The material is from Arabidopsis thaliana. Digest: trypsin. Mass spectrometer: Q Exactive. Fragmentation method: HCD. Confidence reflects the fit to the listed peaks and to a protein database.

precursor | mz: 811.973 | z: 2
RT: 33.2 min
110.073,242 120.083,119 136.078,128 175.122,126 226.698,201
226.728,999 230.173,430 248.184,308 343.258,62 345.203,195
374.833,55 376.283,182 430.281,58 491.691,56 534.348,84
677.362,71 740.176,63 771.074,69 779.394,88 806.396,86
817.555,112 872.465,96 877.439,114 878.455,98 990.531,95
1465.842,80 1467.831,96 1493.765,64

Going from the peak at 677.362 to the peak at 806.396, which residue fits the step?
With a residue mass of 129.043, glutamate (E) matches the gap of 129.034.

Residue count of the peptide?
12 residues long.

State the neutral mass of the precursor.
1621.931 Da; that is (m/z − 1.00728) times 2.

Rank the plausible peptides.
- (+229.16)-DAGGFEALVTGK(+229.16): firm, 99%

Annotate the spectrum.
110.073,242 [n/a] 120.083,119 [imm F] 136.078,128 [n/a] 175.122,126 [n/a] 226.698,201 [n/a]
226.728,999 [n/a] 230.173,430 [intact tag] 248.184,308 [n/a] 343.258,62 [n/a] 345.203,195 [b_1]
374.833,55 [n/a] 376.283,182 [y_1] 430.281,58 [n/a] 491.691,56 [n/a] 534.348,84 [y_3]
677.362,71 [b_5] 740.176,63 [n/a] 771.074,69 [n/a] 779.394,88 [n/a] 806.396,86 [b_6]
817.555,112 [y_6] 872.465,96 [n/a] 877.439,114 [b_7] 878.455,98 [b_7 isotope] 990.531,95 [b_8]
1465.842,80 [n/a] 1467.831,96 [n/a] 1493.765,64 [n/a]

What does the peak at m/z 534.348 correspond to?
Peak at m/z 534.348, assigned y_3: the last 3 residues (TGK), charge 1+.